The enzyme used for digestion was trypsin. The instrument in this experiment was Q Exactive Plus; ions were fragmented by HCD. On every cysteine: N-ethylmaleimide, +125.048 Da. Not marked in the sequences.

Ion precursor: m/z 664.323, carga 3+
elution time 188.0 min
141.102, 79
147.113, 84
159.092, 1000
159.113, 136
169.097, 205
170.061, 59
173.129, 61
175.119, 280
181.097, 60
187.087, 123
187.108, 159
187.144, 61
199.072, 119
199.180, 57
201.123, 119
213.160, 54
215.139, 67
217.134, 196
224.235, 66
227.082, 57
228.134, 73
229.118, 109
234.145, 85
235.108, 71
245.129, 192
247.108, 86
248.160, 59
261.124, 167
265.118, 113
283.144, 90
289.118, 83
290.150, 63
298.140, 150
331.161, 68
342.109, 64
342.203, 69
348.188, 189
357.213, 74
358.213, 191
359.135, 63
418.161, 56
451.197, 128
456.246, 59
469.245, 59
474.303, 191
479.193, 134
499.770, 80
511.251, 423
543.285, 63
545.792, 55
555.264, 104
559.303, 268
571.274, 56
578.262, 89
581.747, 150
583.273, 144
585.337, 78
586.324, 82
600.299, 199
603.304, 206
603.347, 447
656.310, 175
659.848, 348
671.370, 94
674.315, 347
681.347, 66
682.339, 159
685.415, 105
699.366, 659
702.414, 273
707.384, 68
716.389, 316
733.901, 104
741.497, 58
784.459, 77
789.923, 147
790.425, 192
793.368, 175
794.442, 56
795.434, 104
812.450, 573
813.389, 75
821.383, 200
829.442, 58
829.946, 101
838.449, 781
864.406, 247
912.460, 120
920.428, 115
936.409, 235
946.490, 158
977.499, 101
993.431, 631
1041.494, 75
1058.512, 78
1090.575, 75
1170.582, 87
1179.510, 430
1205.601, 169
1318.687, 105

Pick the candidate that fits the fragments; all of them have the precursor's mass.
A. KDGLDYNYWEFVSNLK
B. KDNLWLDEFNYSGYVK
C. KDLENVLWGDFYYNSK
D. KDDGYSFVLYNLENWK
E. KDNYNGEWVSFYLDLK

Chosen: C (KDLENVLWGDFYYNSK). For the b and y ions, the match counts are 2 for A, 1 for B, 15 for C, 1 for D and 2 for E.

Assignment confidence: 99%
Fragment annotation: 147.113 (y1+), 159.092 (Imm-W), 234.145 (y2+), 331.161 (y3-NH3+), 348.188 (y3+), 357.213 (b3+), 359.135 (int WGD), 456.246 (int LENV), 499.770 (b8++), 511.251 (y4+), 581.747 (y9-NH3++), 583.273 (b5-NH3+), 600.299 (b5+), 656.310 (y5-H2O+), 671.370 (a6+), 674.315 (y5+), 682.339 (b6-NH3+), 699.366 (b6+), 784.459 (a7+), 794.442 (b7-H2O+), 812.450 (b7+), 813.389 (b13-H2O++), 821.383 (y6+), 936.409 (y7+), 993.431 (y8+), 1170.582 (b10+), 1179.510 (y9+)
Probably co-isolated: VSEPFLIDLIAHTHQDR/3 at m/z 664.35, with 175.119 (y1+), 187.108 (b2+), 555.264 (y4+), 793.368 (y6+), 864.406 (y7+), 1090.575 (y9+), 1205.601 (y10+), 1318.687 (y11+)